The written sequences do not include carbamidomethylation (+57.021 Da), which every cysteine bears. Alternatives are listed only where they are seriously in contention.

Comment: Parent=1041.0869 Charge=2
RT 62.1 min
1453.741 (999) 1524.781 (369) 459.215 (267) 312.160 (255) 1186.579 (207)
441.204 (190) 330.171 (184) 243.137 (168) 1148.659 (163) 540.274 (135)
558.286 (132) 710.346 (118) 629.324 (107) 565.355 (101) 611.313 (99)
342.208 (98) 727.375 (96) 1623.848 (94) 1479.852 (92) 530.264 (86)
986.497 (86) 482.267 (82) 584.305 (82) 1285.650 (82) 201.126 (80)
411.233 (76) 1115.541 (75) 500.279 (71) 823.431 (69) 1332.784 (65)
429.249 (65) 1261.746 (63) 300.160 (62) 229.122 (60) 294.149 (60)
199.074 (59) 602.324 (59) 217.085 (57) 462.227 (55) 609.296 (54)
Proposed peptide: TSVSNIFAIGDIVAGAPLAHK 90%
PTMs: none
Molecular formula: C94H153N25O28
Calculated mass: 2080.1317 Da
Explained intensity: 10%
Bond coverage: 5 of 20
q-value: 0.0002
Protein's organism: Brochothrix thermosphacta
Order not shown by the fragments: T1-I6, G10-A16, P17-K21
Ions assigned: 565.355 is y5, 1148.659 is y12, 1261.746 is y13, 1332.784 is y14, 1479.852 is y15, 602.324 is b6
Further peaks fit a co-eluting peptide: ESLEVAPAVAEYLTFDAEK (2+, m/z 1041.53): 217.085 is b2, 330.171 is b3, 459.215 is b4, 462.227 is y4, 558.286 is b5, 609.296 is y5, 629.324 is b6, 710.346 is y6, 823.431 is y7, 986.497 is y8, 1115.541 is y9, 1186.579 is y10, 1285.650 is y11, 1453.741 is y13, 1524.781 is y14, 1623.848 is y15

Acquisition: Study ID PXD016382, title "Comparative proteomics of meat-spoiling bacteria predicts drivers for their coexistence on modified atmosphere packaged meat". Recorded for this sample: material: bacterial cells; medium: meat simulation medium; time: exponential growth phase. Digestion: trypsin. Run on Q Exactive HF-X, fragmented with HCD.